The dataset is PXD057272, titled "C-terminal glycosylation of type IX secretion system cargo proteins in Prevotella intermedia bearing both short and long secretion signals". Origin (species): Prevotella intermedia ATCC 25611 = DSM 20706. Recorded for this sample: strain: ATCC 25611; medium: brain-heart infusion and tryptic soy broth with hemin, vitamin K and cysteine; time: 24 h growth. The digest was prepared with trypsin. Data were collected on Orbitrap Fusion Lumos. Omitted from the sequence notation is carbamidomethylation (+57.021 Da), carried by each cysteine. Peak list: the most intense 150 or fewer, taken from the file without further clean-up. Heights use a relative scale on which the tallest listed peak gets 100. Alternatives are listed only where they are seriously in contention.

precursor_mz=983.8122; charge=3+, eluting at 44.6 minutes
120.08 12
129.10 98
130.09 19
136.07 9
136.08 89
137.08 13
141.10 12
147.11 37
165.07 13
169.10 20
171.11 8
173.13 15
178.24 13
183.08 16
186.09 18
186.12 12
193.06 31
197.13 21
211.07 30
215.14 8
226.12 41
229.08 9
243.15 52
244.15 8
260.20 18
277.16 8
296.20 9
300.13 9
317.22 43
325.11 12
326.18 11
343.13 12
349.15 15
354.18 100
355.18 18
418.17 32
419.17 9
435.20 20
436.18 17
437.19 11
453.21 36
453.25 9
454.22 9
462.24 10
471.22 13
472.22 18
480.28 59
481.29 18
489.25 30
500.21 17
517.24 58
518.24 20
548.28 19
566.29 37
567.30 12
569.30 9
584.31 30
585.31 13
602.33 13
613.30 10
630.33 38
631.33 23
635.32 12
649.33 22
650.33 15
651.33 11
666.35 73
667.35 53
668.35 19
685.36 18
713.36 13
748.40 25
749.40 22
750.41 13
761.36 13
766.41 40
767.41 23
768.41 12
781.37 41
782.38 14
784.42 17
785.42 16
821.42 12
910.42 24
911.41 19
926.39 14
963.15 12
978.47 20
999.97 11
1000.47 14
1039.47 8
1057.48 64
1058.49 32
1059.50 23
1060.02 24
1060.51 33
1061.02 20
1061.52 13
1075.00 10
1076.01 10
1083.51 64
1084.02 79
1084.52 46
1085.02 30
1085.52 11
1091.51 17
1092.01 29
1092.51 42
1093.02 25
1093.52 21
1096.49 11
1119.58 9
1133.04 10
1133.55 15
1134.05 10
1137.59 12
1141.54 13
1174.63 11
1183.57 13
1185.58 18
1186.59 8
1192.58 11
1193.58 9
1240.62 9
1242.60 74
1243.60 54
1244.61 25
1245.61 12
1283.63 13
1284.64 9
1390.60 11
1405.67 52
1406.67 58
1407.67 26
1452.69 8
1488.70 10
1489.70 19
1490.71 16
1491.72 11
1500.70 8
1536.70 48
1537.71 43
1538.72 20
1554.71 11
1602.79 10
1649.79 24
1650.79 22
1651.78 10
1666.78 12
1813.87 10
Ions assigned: 354.18 internal-PAGQ, 129.10 y1-H2O, 136.08 Y immonium, 1084.02 y19++ isotope, 1242.60 y11, 666.35 y6, 1057.48 y9, 1083.51 y19++, 480.28 y4, 517.24 internal-PAGQY, 1406.67 y12 isotope, 1243.60 y11 isotope, 667.35 y6 isotope, 243.15 internal-NK, 1405.67 y12, 1536.70 y13, 1084.52 y19++ 2nd isotope, 1537.71 y13 isotope, 317.22 y3, 226.12 internal-PAG, 781.37 y7, 766.41 b7-H2O, 630.33 internal-PAGQYI, 566.29 b5-H2O, 147.11 y1, 453.21 b4-H2O, 1058.49 y9 isotope, 1085.02 y19++ 3rd isotope, 584.31 b5, 211.07 b2-H2O, 1407.67 y12 2nd isotope, 1244.61 y11 2nd isotope, 1649.79 y14, 910.42 y8, 631.33 internal-PAGQYI isotope, 767.41 b7-H2O isotope, 1650.79 y14 isotope, 197.13 internal-VP, 169.10 internal-PA, 518.24 internal-PAGQY isotope, 1538.72 y13 2nd isotope, 130.09 y1-NH3, 911.41 y8 isotope, 668.35 y6 2nd isotope, 481.29 y4 isotope, 186.09 internal-GQ, 355.18 internal-PAGQ isotope, 260.20 y2, 1185.58 y10, 784.42 b7, 785.42 b7 isotope, 349.15 internal-GQY, 1133.55 y20++ isotope, 782.38 y7 isotope, 471.22 b4, 585.31 b5 isotope, 1283.63 b12-NH3, 1183.57 y21++, 137.08 Y immonium isotope, 1137.59 b11, 1245.61 y11 3rd isotope, 768.41 b7-H2O 2nd isotope, 120.08 F immonium, 186.12 internal-GK, 141.10 internal-PA-CO, 567.30 b5-H2O isotope, 325.11 b3-H2O, 343.13 b3, 1133.04 y20++, 462.24 internal-GQYI, 1134.05 y20++ 2nd isotope, 1075.00 y19-NH3++, 1119.58 b11-H2O, 569.30 b11++, 454.22 b4-H2O isotope, 1284.64 b12-NH3 isotope, 229.08 b2, 171.11 internal-GI, 1186.59 y10 isotope, 244.15 internal-NK isotope, 215.14 internal-IT, 277.16 internal-YI, 1039.47 y9-H2O
Rank 1: (ac)-EGNKITVPAGQYIMYGKFEDGEYGIK
Posterior probability: 85%
Close rivals: -
Explained intensity: 69%
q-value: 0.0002
Residues whose order the peaks leave open: E1-G2, P8-Q11, G21-E22